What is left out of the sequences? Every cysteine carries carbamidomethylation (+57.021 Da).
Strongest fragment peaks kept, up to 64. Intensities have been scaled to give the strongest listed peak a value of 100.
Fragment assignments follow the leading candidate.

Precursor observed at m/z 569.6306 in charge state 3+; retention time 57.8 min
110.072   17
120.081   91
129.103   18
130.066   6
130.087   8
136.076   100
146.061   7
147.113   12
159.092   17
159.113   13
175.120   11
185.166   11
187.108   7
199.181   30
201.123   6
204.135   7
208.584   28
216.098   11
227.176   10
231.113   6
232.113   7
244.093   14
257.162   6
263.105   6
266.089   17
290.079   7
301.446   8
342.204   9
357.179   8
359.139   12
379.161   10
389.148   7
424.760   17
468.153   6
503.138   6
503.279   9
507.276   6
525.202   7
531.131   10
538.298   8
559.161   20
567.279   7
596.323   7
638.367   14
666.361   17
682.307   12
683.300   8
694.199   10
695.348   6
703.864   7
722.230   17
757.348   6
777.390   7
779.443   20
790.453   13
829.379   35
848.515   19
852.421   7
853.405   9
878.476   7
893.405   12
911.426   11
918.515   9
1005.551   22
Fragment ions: y1 +K at 147.113 | y4 +EYQ at 567.279 | y5 +D at 682.307 | y6 +F at 829.379 | b2 +SV at 187.108 | b5 +THL at 538.298 | b6 +Q at 666.361 | b7 +L at 779.443 | y1-H2O at 129.103 | y1-NH3 at 130.087 | y2-H2O at 257.162 | a2 at 159.113 | a6 at 638.367 | int(VT) at 201.123 | int(FD) at 263.105 | immonium H at 110.072 | immonium F at 120.081 | immonium Y at 136.076
Match: SVTHLQLVFDEYQK - 0.99
Elemental formula: C78H119N19O24; Theoretical neutral mass: 1705.8675 Da; Mass error: +1.4 ppm; Cleavages seen: 8 of 13; Taxon: Danio rerio; Order not fixed by the main ion series: S1-V2, T3-L5, E11-Q13

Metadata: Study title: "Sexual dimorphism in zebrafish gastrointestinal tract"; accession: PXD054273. This sample is of Danio rerio origin. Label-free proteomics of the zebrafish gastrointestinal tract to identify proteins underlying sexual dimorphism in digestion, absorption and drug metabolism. The sample: material: gastrointestinal tract. Enzyme: trypsin. Run on Q Exactive HF, fragmented with HCD.